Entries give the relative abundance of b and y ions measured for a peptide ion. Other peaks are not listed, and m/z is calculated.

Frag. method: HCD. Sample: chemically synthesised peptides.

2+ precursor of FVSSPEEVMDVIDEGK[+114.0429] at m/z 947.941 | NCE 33
• (247.144,100) [b2]
• (261.156,80) [y1]
• (318.177,95) [y2]
• (334.176,25) [b3]
• (447.220,22) [y3]
• (562.247,68) [y4]
• (675.331,57) [y5]
• (774.399,27) [y6]
• (889.426,29) [y7]
• (1020.467,37) [y8]
• (1119.535,22) [y9]
• (1248.578,15) [y10]
• (1377.620,16) [y11]
• (1474.673,37) [y12]

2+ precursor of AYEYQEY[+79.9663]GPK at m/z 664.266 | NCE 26
• (147.113,2) [y1]
• (235.108,82) [b2]
• (244.166,5) [y2]
• (301.187,18) [y3]
• (364.150,45) [b3]
• (401.163,7) [y6++]
• (482.694,9) [y7++]
• (527.214,6) [b4]
• (544.217,21) [y4]
• (547.216,15) [y8++]
• (628.747,23) [y9++]
• (673.259,35) [y5]
• (801.318,18) [y6]
• (964.381,100) [y7]
• (1027.344,2) [b7]
• (1093.424,64) [y8]

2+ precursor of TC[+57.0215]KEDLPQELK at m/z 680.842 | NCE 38
• (147.113,33) [y1]
• (260.197,33) [y2]
• (262.086,42) [b2]
• (374.171,1) [b6++]
• (389.239,16) [y3]
• (390.181,5) [b3]
• (422.697,2) [b7++]
• (486.256,15) [y8++]
• (486.726,2) [b8++]
• (517.298,7) [y4]
• (519.223,13) [b4]
• (550.303,10) [y9++]
• (614.351,100) [y5]
• (630.319,5) [y10++]
• (634.250,12) [b5]
• (727.435,27) [y6]
• (747.334,16) [b6]
• (842.462,18) [y7]
• (844.387,2) [b7]
• (971.504,26) [y8]
• (1099.599,16) [y9]
• (1101.488,2) [b9]

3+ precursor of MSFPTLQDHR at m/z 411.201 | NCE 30
• (156.593,3) [y2++]
• (175.119,31) [y1]
• (219.080,16) [b2]
• (278.135,2) [y4++]
• (312.178,100) [y2]
• (334.677,3) [y5++]
• (385.201,10) [y6++]
• (427.205,11) [y3]
• (433.728,82) [y7++]
• (507.262,9) [y8++]
• (555.263,46) [y4]
• (668.347,39) [y5]
• (769.395,46) [y6]
• (866.448,44) [y7]

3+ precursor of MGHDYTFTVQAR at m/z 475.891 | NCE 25
• (175.119,10) [y1]
• (237.145,15) [y4++]
• (246.156,17) [y2]
• (287.669,8) [y5++]
• (374.215,91) [y3]
• (426.671,5) [b7++]
• (441.155,7) [b4]
• (473.283,78) [y4]
• (477.195,7) [b8++]
• (574.331,100) [y5]
• (604.218,12) [b5]
• (705.266,34) [b6]
• (721.399,23) [y6]
• (852.334,21) [b7]
• (953.382,9) [b8]

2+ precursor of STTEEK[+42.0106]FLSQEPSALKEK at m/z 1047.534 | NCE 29
• (147.113,4) [y1]
• (189.087,5) [b2]
• (276.155,19) [y2]
• (404.250,26) [y3]
• (419.177,7) [b4]
• (517.334,15) [y4]
• (548.220,14) [b5]
• (588.372,5) [y5]
• (718.325,31) [b6]
• (772.456,77) [y7]
• (773.927,13) [y13++]
• (838.449,6) [y14++]
• (865.394,18) [b7]
• (901.499,25) [y8]
• (953.494,24) [y16++]
• (1029.557,32) [y9]
• (1065.510,7) [b9]
• (1116.589,100) [y10]
• (1229.674,59) [y11]
• (1376.742,59) [y12]
• (1546.848,26) [y13]

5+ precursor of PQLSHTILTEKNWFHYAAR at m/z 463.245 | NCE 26
• (175.119,19) [y1]
• (226.119,33) [b2]
• (240.632,15) [y4++]
• (246.156,15) [y2]
• (282.150,33) [b5++]
• (309.161,30) [y5++]
• (317.193,67) [y3]
• (332.674,30) [b6++]
• (339.203,11) [b3]
• (382.696,15) [y6++]
• (389.216,30) [b7++]
• (398.205,11) [y9+++]
• (426.235,11) [b4]
• (445.758,19) [b8++]
• (474.902,11) [y11+++]
• (475.735,30) [y7++]
• (480.257,100) [y4]
• (512.597,41) [y12+++]
• (532.757,74) [y8++]
• (550.291,85) [y13+++]
• (560.803,7) [b10++]
• (563.294,19) [b5]
• (583.974,19) [y14+++]
• (596.804,33) [y9++]
• (611.653,7) [b15+++]
• (617.315,41) [y5]
• (658.671,7) [y16+++]
• (661.325,15) [y10++]
• (664.341,11) [b6]
• (711.849,30) [y11++]
• (764.384,22) [y6]
• (768.391,33) [y12++]
• (777.425,15) [b7]
• (950.463,4) [y7]

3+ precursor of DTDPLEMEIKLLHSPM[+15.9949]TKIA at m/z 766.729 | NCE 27
• (203.139,25) [y2]
• (217.082,38) [b2]
• (331.234,6) [y3]
• (332.109,25) [b3]
• (542.246,6) [b5]
• (671.288,6) [b6]
• (676.370,19) [y6]
• (748.929,19) [y13++]
• (763.402,12) [y7]
• (768.392,12) [b13++]
• (814.449,31) [y14++]
• (878.970,38) [y15++]
• (900.461,12) [y8]
• (935.512,19) [y16++]
• (984.039,100) [y17++]
• (1013.545,6) [y9]
• (1041.552,50) [y18++]
• (1048.524,19) [b18++]

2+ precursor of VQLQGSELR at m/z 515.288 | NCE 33
• (175.119,11) [y1]
• (228.134,58) [b2]
• (288.203,10) [y2]
• (341.218,7) [b3]
• (345.182,2) [y6++]
• (401.725,2) [y7++]
• (417.246,2) [y3]
• (465.754,1) [y8++]
• (504.278,5) [y4]
• (561.299,39) [y5]
• (689.358,42) [y6]
• (802.442,100) [y7]
• (930.500,4) [y8]